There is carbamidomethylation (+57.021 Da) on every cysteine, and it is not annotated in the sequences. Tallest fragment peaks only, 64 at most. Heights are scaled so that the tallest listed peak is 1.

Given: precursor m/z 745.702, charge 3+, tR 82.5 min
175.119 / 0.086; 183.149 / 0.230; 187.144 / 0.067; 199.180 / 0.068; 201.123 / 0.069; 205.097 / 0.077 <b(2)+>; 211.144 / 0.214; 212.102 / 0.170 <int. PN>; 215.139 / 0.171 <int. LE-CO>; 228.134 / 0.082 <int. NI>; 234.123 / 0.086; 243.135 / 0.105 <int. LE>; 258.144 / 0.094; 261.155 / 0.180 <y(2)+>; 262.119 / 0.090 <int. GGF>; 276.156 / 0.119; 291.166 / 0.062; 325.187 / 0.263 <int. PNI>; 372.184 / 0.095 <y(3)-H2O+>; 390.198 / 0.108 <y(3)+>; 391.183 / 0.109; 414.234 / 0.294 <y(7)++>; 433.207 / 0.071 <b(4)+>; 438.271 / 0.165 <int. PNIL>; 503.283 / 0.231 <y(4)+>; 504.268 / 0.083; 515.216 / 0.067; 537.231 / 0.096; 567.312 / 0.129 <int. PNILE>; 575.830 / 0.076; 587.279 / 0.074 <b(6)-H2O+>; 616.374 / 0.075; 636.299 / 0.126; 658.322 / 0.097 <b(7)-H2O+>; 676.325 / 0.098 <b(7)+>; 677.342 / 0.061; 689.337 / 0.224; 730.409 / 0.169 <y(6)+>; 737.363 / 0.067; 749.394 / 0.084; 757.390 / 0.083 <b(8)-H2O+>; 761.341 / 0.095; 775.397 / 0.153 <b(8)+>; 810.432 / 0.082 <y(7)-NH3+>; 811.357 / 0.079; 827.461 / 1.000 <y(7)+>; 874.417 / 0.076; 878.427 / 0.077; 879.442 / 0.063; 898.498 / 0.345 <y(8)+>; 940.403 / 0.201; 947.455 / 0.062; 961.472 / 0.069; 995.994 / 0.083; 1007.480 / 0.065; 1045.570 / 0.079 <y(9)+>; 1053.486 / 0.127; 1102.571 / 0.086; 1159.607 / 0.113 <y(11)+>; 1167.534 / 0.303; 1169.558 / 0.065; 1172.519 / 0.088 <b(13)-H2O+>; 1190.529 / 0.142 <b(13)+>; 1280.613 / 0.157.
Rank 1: FGLDATAVGDEGGFAPNILENK
Conf.: 0.99
Modifications: none | Calculated monoisotopic mass: 2234.0855 Da | Matched intensity: 56% | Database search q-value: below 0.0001

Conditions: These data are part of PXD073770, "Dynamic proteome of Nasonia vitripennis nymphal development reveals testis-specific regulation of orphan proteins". The sample analysed here came from Nasonia vitripennis. Enzymatic digestion was performed using trypsin. Data acquired on Q Exactive HF.